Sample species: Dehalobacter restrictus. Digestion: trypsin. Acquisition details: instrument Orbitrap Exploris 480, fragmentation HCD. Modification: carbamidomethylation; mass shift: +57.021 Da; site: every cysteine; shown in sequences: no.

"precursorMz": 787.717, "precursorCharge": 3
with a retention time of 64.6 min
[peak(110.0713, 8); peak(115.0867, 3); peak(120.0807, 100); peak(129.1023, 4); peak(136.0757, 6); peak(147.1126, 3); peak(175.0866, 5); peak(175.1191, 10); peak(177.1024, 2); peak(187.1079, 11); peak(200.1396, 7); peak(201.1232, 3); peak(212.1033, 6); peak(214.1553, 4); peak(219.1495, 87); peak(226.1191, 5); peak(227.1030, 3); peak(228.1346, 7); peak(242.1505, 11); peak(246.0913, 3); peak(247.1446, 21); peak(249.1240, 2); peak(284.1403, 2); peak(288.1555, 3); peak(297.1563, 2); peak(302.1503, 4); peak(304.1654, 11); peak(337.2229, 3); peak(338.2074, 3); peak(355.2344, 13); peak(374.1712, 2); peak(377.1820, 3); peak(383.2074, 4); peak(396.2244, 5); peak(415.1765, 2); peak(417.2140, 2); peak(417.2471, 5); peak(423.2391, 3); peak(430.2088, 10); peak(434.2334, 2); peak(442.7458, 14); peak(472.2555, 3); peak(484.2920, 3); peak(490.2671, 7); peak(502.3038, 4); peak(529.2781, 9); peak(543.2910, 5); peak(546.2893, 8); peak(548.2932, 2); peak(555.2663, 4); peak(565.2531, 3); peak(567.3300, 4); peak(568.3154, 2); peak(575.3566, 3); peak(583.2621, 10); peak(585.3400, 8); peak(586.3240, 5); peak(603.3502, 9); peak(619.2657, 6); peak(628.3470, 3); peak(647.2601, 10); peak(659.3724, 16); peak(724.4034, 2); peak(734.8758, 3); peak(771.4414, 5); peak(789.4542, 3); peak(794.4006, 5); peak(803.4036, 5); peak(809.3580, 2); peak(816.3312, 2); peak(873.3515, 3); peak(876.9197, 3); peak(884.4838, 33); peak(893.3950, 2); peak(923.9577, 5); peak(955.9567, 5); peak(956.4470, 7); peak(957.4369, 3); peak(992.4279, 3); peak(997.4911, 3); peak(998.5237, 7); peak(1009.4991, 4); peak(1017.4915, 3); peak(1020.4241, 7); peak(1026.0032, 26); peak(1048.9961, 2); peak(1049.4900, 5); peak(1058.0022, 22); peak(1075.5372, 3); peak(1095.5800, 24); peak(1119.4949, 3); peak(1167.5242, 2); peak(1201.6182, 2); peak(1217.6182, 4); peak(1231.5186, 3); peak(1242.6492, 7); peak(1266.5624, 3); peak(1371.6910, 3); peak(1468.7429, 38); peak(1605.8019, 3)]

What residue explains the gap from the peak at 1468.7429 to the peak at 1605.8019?
A residue mass of 137.0589, that of histidine (H), matches the observed gap of 137.0590.

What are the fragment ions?
175.1191  y(1) +R
417.2471  y(3) +IE
546.2893  y(4) +E
659.3724  y(5) +L
884.4838  y(7) +PQ
442.7458  y(7)^2+
998.5237  y(8) +N
1095.5800  y(9) +P
548.2932  y(9)^2+
1242.6492  y(10) +F
1371.6910  y(11) +E
1468.7429  y(12) +P
734.8758  y(12)^2+
1605.8019  y(13) +H
803.4036  y(13)^2+
876.9197  y(14)^2+ +M[+15.9949]
955.9567  y(16)^2+ +GT
1058.0022  y(18)^2+ +GF
247.1446  b(2) +FV
304.1654  b(3) +G
893.3950  b(8)
1119.4949  b(10) +PE
1266.5624  b(11) +F
434.2334  y(7)-NH3^2+
794.4006  y(13)-H2O^2+
923.9577  y(16)-CH4SO^2+
1026.0032  y(18)-CH4SO^2+
1048.9961  y(18)-H2O^2+
1049.4900  y(18)-NH3^2+
219.1495  a(2)
212.1033  int PN
214.1553  int QL-CO
226.1191  int PQ
227.1030  int PE
242.1505  int QL
374.1712  int PEF
110.0713  imm(H)
120.0807  imm(F)

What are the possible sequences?
FVGFGTM[+15.9949]HPEFPNPQLEIER (0.99)

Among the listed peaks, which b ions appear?
b2, b3, b8, b10 and b11.

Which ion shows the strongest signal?
m/z 120.0807 is assigned as imm(F), that is, the immonium ion of phenylalanine.

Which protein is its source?
Amidohydrolase family protein (GQ588_02675, A0A857DG61), residues 90 to 109.

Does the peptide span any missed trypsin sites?
None were missed.